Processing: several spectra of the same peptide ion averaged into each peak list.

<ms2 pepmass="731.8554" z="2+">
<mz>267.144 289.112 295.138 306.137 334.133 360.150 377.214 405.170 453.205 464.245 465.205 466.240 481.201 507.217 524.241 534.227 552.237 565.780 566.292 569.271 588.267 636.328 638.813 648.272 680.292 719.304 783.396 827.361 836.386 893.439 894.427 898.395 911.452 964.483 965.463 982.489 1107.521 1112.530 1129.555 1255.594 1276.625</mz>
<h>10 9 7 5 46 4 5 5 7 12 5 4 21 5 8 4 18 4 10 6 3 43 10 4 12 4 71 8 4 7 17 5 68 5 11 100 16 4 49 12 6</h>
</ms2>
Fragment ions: y3 +MVK at 377.214, y4 +S at 464.245, y6 +AT at 636.328, y7 +F at 783.396, y8 +Q at 911.452, y9 +A at 982.489, y10 +F at 1129.555, y11 +F at 1276.625, y11²⁺ at 638.813, b3 +DAF at 334.133, b4 +F at 481.201, b5 +A at 552.237, b6 +Q at 680.292, b7 +F at 827.361, b8 +A at 898.395, y8-H2O at 893.439, y8-NH3 at 894.427, y9-H2O at 964.483, y9-NH3 at 965.463, y10-NH3 at 1112.530, b5-H2O at 534.227, a3 at 306.137, a4 at 453.205, a5 at 524.241, internal-FF-CO at 267.144, internal-FF at 295.138
Sequence: DAFFAQFATSMVK
Match confidence: confident, 99%
Lower-ranked matches: n/a
PTMs: none | Molecular formula: C68H99N15O19S | Calculated monoisotopic mass: 1461.6962 Da | Stretches of unproven order: D1-A2, M11-K13

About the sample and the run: Sample organism: Zea mays. Fragmentation was done with CID.